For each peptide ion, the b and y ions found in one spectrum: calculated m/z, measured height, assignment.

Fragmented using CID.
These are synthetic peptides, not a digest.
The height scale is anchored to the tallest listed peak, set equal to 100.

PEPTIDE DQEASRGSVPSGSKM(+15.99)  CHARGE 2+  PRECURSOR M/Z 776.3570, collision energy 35
244.093 = 1 b2; 294.148 = 2 y2
361.181 = 1 y7++; 373.135 = 2 b3
381.180 = 1 y3; 404.697 = 1 y8++
416.183 = 1 b8++; 433.208 = 1 y9++
438.202 = 2 y4; 444.173 = 1 b4
511.258 = 1 y10++; 514.244 = 1 b10++
525.234 = 1 y5; 531.205 = 1 b5
554.774 = 1 y11++; 557.760 = 1 b11++
586.271 = 2 b12++; 590.293 = 5 y12++
622.286 = 53 y6; 629.787 = 1 b13++
654.814 = 3 y13++; 687.306 = 20 b6
693.834 = 4 b14++; 718.844 = 44 y14++
721.355 = 6 y7; 744.327 = 100 b7
808.387 = 1 y8; 831.359 = 7 b8
865.408 = 3 y9; 930.428 = 97 b9
1021.510 = 1 y10; 1027.480 = 2 b10
1108.542 = 2 y11; 1114.512 = 5 b11
1171.534 = 5 b12; 1179.579 = 1 y12
1258.566 = 9 b13; 1308.621 = 1 y13
1386.661 = 5 b14

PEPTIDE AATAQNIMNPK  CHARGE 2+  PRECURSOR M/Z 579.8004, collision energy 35
244.129 = 73 b3; 244.166 = 73 y2
315.166 = 7 b4; 358.208 = 85 y3
422.721 = 10 y7++; 443.225 = 12 b5
458.239 = 4 y8++; 489.249 = 58 y4
508.763 = 83 y9++; 544.282 = 6 y10++
557.268 = 8 b6; 602.333 = 20 y5
670.352 = 23 b7; 716.376 = 52 y6
801.392 = 51 b8; 844.435 = 64 y7
915.435 = 100 b9; 915.472 = 100 y8
1012.488 = 1 b10; 1016.519 = 11 y9
1087.556 = 1 y10

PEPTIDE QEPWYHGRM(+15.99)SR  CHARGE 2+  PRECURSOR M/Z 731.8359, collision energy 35
258.108 = 1 b2; 262.151 = 2 y2
380.188 = 1 y6++; 409.186 = 1 y3
449.696 = 1 b7++; 527.746 = 1 b8++
541.241 = 3 b4; 554.759 = 1 y8++
565.287 = 1 y4; 601.264 = 1 b9++
603.285 = 100 y9++; 622.309 = 3 y5
644.780 = 2 b10++; 667.807 = 4 y10++
759.368 = 1 y6; 841.363 = 2 b6
898.384 = 1 b7; 922.431 = 2 y7
1054.485 = 1 b8; 1108.510 = 1 y8
1201.521 = 1 b9; 1288.553 = 2 b10

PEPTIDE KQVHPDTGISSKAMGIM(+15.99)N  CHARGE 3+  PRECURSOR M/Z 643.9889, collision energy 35
247.148 = 1 b4++; 257.161 = 1 b2
280.096 = 18 y2; 353.188 = 5 b6++
356.229 = 2 b3; 390.691 = 1 y7++
393.180 = 3 y3; 403.711 = 2 b7++
432.222 = 7 b8++; 434.207 = 1 y8++
450.202 = 15 y4; 477.723 = 2 y9++
493.288 = 18 b4; 532.280 = 10 b10++
534.265 = 2 y10++; 562.776 = 4 y11++
575.796 = 6 b11++; 581.242 = 6 y5
590.341 = 5 b5; 613.299 = 2 y12++
652.279 = 3 y6; 675.362 = 18 b13++
705.368 = 4 b6; 719.339 = 19 y14++
740.882 = 90 b14++; 769.393 = 12 b15++
780.374 = 6 y7; 787.869 = 3 y15++
806.416 = 1 b7; 825.935 = 100 b16++
837.403 = 2 y16++; 863.437 = 4 b8
867.406 = 15 y8; 899.453 = 99 b17++
901.432 = 10 y17++; 954.438 = 19 y9
976.521 = 5 b9; 1063.553 = 1 b10
1067.522 = 1 y10; 1124.544 = 1 y11
1150.585 = 1 b11; 1225.592 = 1 y12
1278.680 = 1 b12; 1340.618 = 1 y13
1349.717 = 1 b13; 1437.671 = 1 y14